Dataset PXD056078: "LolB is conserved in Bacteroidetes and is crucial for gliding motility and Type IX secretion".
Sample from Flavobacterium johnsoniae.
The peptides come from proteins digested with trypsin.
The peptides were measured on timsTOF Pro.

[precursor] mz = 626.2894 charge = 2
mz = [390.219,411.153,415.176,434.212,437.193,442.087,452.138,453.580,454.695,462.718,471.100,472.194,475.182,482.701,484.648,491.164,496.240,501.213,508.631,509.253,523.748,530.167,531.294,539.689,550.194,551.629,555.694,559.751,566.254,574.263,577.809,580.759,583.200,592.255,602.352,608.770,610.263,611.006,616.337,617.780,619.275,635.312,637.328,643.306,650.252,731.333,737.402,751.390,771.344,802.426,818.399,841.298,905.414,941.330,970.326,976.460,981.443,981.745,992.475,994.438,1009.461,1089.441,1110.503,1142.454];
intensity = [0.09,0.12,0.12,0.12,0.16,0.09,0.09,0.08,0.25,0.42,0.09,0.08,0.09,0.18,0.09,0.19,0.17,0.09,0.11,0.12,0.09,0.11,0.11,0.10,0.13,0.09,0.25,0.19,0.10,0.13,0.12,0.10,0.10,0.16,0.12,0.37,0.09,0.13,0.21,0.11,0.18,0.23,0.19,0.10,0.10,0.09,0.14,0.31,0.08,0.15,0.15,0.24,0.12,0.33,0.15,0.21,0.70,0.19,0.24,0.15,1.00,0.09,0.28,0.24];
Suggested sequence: NQSGNNSDFIR, strong, 90%
Calculated monoisotopic mass: 1250.5640 Da
Precursor mass error: +0.2 ppm
Share of listed intensity explained: 15%
Bond coverage: 3 of 10
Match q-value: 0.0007
Precursor neutral mass: 1250.564 Da
Fragment matches:
y9-H2O²⁺: 496.240
b5: 501.213
precursor-NH3²⁺: 617.780
y5: 637.328
y8-NH3: 905.414
y9: 1009.461